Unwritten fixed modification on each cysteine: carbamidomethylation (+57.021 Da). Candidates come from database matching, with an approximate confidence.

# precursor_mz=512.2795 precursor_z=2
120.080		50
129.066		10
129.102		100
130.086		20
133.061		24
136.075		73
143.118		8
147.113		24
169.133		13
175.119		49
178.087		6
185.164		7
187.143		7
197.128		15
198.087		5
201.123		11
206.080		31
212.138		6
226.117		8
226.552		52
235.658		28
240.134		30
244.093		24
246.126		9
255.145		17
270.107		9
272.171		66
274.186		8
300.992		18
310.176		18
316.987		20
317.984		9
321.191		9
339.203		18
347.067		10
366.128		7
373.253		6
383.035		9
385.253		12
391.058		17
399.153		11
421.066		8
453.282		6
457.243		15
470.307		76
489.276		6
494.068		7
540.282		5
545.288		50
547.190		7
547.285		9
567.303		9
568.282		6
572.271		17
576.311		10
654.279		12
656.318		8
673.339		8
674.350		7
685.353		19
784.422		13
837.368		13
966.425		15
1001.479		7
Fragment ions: immonium F (120.080); y1-H2O (129.102); y1-NH3 (130.086); immonium Y (136.075); y1 (147.113); a2 (212.138); b2 (240.134); y2 (310.176); b3-H2O (321.191); b3 (339.203); y3 (457.243); y4 (572.271); y5 (685.353); y6 (784.422)
Candidate peptides:
1. [-17.0265]-QKVIDFYK (prob. 0.99)
Modifications: cyclisation to pyroglutamate on the N-terminus
Formula: C50H74N10O13
Calculated monoisotopic mass: 1022.5437 Da
Intensity explained: 34%
Backbone bonds with an ion: 6 of 7
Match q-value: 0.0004
Measured neutral mass: 1022.544 Da
Stretches of unproven order: Q1-K2

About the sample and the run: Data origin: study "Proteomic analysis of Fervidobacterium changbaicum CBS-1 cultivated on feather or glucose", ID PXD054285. Origin (species): Fervidobacterium changbaicum. Sample details: strain: CBS-1; genome: CP026721. The protein sample was treated with trypsin for digestion. Note that the instrument was Orbitrap Exploris 480.